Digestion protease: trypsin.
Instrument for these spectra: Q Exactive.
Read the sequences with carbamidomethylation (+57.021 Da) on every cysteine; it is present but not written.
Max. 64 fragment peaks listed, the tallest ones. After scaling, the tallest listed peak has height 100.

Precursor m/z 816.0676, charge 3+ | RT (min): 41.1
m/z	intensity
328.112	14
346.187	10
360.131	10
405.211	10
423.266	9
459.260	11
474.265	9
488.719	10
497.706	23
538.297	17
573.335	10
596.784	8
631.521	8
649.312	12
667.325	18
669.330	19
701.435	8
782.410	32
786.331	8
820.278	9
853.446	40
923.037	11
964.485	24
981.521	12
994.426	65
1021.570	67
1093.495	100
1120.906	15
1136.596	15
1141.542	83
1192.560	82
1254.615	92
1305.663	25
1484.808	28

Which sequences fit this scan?
LHNNTSPDDVVICQALMDYIK
Conf.: 99%

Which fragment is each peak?
  1093.495 b_10
  1254.615 y_10
  1141.542 y_9
  1192.560 b_11
  994.426 b_9
  853.446 y_7
  782.410 y_6
  1305.663 b_12
  964.485 y_8-NH3
  497.706 b_9^2+
  669.330 y_5
  667.325 b_6
  538.297 y_4
  981.521 y_8
  649.312 b_6-H2O
  488.719 b_9-H2O^2+
  423.266 y_3
  596.784 b_11^2+

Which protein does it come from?
Alpha-glucan water dikinase 1, chloroplastic (GWD1, Q9SAC6), residues 631 to 651; it is shared, with other genes numbering 3.

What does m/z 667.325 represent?
m/z 667.325: b_6, the first 6 residues (LHNNTS), charge 1+.